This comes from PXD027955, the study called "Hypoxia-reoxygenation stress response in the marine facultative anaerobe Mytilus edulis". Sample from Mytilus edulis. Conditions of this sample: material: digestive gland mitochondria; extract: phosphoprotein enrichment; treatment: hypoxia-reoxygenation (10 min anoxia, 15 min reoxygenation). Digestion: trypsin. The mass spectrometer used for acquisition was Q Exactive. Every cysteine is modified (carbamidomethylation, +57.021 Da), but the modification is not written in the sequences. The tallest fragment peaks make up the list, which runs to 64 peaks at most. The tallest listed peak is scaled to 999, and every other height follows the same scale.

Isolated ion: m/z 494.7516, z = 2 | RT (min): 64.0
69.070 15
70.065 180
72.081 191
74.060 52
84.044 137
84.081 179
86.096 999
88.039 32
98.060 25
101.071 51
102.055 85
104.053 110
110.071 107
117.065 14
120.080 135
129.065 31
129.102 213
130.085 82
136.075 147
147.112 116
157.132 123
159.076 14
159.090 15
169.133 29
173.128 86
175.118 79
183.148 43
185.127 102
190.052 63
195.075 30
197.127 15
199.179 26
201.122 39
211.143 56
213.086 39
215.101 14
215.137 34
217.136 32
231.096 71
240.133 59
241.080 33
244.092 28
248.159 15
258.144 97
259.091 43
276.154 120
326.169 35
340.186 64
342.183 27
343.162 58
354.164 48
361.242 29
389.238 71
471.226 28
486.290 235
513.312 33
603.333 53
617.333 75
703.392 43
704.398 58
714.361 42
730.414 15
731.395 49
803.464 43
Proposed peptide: EEIMPLEK [99%]
Mods: none
Molecular formula: C43H73N9O15S
Precursor error: -6.1 ppm
Matched intensity: 60%
Observed mass: 987.489 Da
Order not shown by the fragments: none
Peak labels: immonium L/I = 86.096 | y4 = 486.290 | y1-H2O = 129.102 | immonium P = 70.065 | immonium K-NH3 = 84.081 | immonium E-H2O = 84.044 | y2 = 276.154 | y1 = 147.112 | immonium M = 104.053 | y2-H2O = 258.144 | a1 = 102.055 | y1-NH3 = 130.085 | y5 = 617.333 | a2 = 231.096 | y3 = 389.238 | int(PLE) = 340.186 | int(PL) = 211.143 | b3-H2O = 354.164 | int(PL-CO) = 183.148 | b2 = 259.091 | b2-H2O = 241.080 | int(EIMP) = 471.226 | int(IMP) = 342.183 | y6 = 730.414